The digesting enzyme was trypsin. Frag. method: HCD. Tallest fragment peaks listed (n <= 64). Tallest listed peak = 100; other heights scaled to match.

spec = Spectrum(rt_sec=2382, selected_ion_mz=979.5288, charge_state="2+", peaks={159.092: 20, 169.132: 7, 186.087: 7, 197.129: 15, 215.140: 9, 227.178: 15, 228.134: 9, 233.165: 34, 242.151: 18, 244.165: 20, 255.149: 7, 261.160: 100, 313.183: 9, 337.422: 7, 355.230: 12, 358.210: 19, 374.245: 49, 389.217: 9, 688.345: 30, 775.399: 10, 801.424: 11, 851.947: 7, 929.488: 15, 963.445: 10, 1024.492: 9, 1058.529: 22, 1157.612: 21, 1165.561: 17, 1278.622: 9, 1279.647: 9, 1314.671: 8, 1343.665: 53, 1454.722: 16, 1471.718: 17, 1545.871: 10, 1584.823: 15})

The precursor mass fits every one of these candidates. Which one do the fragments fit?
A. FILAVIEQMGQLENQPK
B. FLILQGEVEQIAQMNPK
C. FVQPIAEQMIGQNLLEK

Which one? B, FLILQGEVEQIAQMNPK. Matching the b and y ions to the spectrum gives 4 for A, 12 for B and 1 for C.

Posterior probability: 0.99
Peak annotations: [(186.087, "internal QG"), (227.178, "internal LI"), (233.165, "a2"), (242.151, "internal LQ"), (244.165, "y2"), (261.160, "b2"), (358.210, "y3"), (374.245, "b3"), (688.345, "y6"), (801.424, "y7"), (929.488, "y8"), (1058.529, "y9"), (1157.612, "b10"), (1343.665, "y12"), (1471.718, "y13"), (1584.823, "y14")]